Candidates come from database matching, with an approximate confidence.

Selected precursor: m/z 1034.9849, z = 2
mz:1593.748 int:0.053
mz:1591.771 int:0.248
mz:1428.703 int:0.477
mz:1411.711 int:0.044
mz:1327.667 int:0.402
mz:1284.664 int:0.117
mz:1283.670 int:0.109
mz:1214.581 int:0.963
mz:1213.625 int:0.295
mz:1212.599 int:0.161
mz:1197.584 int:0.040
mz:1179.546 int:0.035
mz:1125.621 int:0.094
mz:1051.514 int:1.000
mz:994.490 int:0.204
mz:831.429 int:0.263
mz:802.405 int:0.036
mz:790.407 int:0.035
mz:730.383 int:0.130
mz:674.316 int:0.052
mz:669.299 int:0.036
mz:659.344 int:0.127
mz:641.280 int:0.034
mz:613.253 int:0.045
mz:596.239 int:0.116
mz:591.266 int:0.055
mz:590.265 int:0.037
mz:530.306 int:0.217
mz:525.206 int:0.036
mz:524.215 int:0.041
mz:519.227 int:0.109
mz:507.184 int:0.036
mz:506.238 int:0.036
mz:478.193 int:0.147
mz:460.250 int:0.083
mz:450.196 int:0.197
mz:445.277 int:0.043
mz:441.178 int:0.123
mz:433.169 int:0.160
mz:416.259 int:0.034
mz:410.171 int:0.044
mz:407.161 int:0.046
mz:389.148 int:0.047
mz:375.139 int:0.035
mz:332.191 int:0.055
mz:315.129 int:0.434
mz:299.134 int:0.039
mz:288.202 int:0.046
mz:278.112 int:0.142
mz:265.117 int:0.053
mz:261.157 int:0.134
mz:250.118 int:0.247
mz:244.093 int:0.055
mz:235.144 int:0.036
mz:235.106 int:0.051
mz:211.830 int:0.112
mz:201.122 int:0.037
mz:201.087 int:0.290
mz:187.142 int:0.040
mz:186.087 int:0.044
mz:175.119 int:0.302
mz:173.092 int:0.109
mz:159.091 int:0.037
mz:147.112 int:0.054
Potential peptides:
#1 AENYYTLYGYTAENQIR, 99%
Formula: C93H133N23O31 | Monoisotopic mass: 2067.9538 Da | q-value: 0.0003 | Measured neutral mass: 2067.955 Da
What each peak is: 175.119 y(1), 288.202 y(2), 416.259 y(3), 530.306 y(4), 659.344 y(5), 730.383 y(6), 831.429 y(7), 994.490 y(8), 1051.514 y(9), 1214.581 y(10), 1327.667 y(11), 1428.703 y(12), 1591.771 y(13), 201.087 b(2), 315.129 b(3), 478.193 b(4), 173.092 a(2), 450.196 a(4), 244.093 int(EN), 250.118 int(NY-CO), 265.117 int(YT), 278.112 int(NY), 441.178 int(NYY)

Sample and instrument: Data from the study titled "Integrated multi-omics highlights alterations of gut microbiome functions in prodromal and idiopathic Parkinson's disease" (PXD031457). Sample details: organism: human gut metagenome; material: feces. Digest: trypsin. The peptides were measured on Q Exactive HF.